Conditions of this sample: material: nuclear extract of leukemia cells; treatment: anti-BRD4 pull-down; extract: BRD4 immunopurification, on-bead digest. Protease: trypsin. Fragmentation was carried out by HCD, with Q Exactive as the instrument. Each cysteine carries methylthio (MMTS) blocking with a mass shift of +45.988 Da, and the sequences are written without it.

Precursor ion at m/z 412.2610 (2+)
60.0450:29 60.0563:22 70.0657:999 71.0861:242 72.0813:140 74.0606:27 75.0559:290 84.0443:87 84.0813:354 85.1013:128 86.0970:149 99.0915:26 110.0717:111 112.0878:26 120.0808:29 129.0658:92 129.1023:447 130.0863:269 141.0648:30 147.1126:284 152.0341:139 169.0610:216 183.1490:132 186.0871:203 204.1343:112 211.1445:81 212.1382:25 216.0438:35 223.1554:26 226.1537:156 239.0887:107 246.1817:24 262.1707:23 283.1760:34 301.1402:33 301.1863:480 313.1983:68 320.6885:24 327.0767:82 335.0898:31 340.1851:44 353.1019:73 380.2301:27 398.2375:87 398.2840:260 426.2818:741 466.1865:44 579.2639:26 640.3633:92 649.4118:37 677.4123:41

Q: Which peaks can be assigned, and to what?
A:
70.0657 imm(P)
72.0813 imm(V)
84.0813 imm(K-NH3)
86.0970 imm(L/I)
112.0878 imm(R-NH3)
129.1023 y1-H2O
130.0863 y1-NH3
147.1126 y1
183.1490 internal LP-CO
204.1343 y2
211.1445 internal LP
262.1707 b5++
283.1760 y3-H2O
301.1863 y3
313.1983 b3
380.2301 y4-H2O
398.2375 y4
398.2840 a4
426.2818 b4
649.4118 a7
677.4123 b7

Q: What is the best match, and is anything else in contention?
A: RVGLPPGK (99%)

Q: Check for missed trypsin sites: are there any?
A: It contains 1, located after R1.

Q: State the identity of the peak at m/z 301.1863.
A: m/z 301.1863 = y3; the last 3 residues (PGK), charge 1+.

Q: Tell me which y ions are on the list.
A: y1, y2, y3 and y4.

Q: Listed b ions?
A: b3, b4, b5 and b7.